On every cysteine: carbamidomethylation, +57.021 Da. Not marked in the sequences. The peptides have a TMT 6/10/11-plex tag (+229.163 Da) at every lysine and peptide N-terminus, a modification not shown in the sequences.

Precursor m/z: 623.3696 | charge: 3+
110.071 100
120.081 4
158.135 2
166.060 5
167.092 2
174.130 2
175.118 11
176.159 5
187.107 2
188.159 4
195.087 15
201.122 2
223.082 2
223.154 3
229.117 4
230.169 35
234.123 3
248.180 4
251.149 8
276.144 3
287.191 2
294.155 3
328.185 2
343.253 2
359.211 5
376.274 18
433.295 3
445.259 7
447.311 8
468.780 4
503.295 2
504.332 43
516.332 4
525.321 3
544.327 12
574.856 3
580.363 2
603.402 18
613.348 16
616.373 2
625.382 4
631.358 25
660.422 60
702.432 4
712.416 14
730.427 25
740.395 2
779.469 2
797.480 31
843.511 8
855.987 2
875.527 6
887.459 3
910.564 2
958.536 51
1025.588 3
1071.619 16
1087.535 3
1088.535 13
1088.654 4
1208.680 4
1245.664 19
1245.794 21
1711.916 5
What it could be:
#1 GASVSVIDLHGVGAK	0.99
Modifications: only the fixed ones
Intensity explained: 76%
Cleavages seen: 13 of 14
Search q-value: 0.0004
From protein: (3R)-3-hydroxyacyl-CoA dehydrogenase (NEMVEDRAFT_v1g241360, A7RXH2)
Organism: Nematostella vectensis
Measured neutral mass: 1867.087 Da
Order not fixed by the main ion series: A2-S3
Annotation:
110.071 100 imm. H
120.081 4 n/a
158.135 2 n/a
166.060 5 n/a
167.092 2 internal HG-CO
174.130 2 n/a
175.118 11 n/a
176.159 5 n/a
187.107 2 internal SV
188.159 4 n/a
195.087 15 internal HG
201.122 2 internal ID-CO
223.082 2 n/a
223.154 3 internal LH-CO
229.117 4 internal ID
230.169 35 tag ion
234.123 3 n/a
248.180 4 n/a
251.149 8 internal LH
276.144 3 n/a
287.191 2 b1
294.155 3 internal HGV
328.185 2 internal VID
343.253 2 n/a
359.211 5 n/a
376.274 18 y1
433.295 3 n/a
445.259 7 b3
447.311 8 y2
468.780 4 n/a
503.295 2 n/a
504.332 43 y3
516.332 4 a4
525.321 3 n/a
544.327 12 b4
574.856 3 n/a
580.363 2 n/a
603.402 18 y4
613.348 16 b5-H2O
616.373 2 n/a
625.382 4 n/a
631.358 25 b5
660.422 60 y5
702.432 4 a6
712.416 14 n/a
730.427 25 b6
740.395 2 n/a
779.469 2 n/a
797.480 31 y6
843.511 8 b7
855.987 2 n/a
875.527 6 n/a
887.459 3 n/a
910.564 2 y7
958.536 51 b8
1025.588 3 y8
1071.619 16 b9
1087.535 3 n/a
1088.535 13 n/a
1088.654 4 n/a
1208.680 4 b10
1245.664 19 n/a
1245.794 21 n/a
1711.916 5 n/a

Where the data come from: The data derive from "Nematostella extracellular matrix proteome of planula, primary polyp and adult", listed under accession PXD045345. In terms of species, the sample is from Nematostella vectensis. The protease used was trypsin. Acquisition was done on Q Exactive.